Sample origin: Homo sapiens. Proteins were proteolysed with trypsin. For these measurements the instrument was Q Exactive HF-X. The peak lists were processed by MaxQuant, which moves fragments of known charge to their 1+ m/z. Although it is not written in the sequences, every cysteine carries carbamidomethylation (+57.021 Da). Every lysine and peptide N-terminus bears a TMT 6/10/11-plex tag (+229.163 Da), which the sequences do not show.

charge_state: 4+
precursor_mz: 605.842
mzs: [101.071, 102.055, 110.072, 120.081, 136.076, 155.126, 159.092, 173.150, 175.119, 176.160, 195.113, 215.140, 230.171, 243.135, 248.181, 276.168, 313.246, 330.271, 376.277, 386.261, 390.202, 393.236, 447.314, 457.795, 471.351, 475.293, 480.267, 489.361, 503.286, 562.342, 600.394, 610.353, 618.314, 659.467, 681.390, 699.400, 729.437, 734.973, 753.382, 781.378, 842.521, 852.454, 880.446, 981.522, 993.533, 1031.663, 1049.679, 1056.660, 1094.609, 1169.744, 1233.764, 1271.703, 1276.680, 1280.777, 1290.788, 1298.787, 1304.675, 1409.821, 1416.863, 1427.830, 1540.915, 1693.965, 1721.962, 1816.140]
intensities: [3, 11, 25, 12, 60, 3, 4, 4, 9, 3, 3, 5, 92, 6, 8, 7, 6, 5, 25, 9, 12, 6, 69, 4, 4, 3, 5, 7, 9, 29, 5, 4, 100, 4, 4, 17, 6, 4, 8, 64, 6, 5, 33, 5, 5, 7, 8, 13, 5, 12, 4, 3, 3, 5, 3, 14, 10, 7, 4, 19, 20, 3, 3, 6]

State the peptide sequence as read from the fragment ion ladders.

The neutral mass calculated from the precursor m/z 605.842 and charge 4+ is 2419.339 Da.

Beginning at water plus a proton (19.018), read the y ions from the C-terminus:
y1 376.277: +357.259 = K(+229.16)
y2 447.314: +71.037 = A
y3 562.342: +115.028 = a gap consistent with D
y4 699.400: +137.058 = H
y5 1056.660: +357.260 = K(+229.16)
y6 1169.744: +113.084 = L/I
y7 1298.787: +129.043 = E
y8 1427.830: +129.043 = E
y9 1540.915: +113.085 = L/I
Difference between MH+ and the last y ion: 879.43 = an unresolved gap

b series, read from the N-terminus, beginning at a proton (1.007):
b1 390.202: +389.195 = C(+57.02) with the terminal +229.16
b2 503.286: +113.084 = L/I
b3 618.314: +115.028 = D
b4 781.378: +163.064 = Y
b5 880.446: +99.068 = V
b6 993.533: +113.087 = L/I
b? 1721.962: +728.429 = an unresolved gap

So far the sequence reads CLDYVLEELKH<gap 115.028>AK, with masses in place of the unread parts. L stands for leucine or isoleucine, which have the same mass.

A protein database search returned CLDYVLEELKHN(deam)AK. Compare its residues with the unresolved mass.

N(deam) weighs 115.027, for the gap of 115.028.
Total: 2419.339 Da calculated, 2419.339 Da from the precursor.

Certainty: very strong, 99%
What each peak is: y1 +K 376.277, y2 +A 447.314, y3 +N(deam) 562.342, y4 +H 699.400, y5 +K 1056.660, y6 +L 1169.744, y7 +E 1298.787, y8 +E 1427.830, y9 +L 1540.915, b1 +C 390.202, b2 +L 503.286, b3 +D 618.314, b4 +Y 781.378, b5 +V 880.446, b6 +L 993.533, b10 1721.962, y4-H2O 681.390, y7-H2O 1280.777, y8-H2O 1409.821, a2 475.293, a4 753.382, a5 852.454, a10 1693.965, internal LE-CO 215.140, internal LE 243.135, internal LK 471.351, internal ELK 600.394, internal KHN(deam) 610.353, internal EELK 729.437, immonium E 102.055, immonium H 110.072, immonium Y 136.076, whole tag 230.171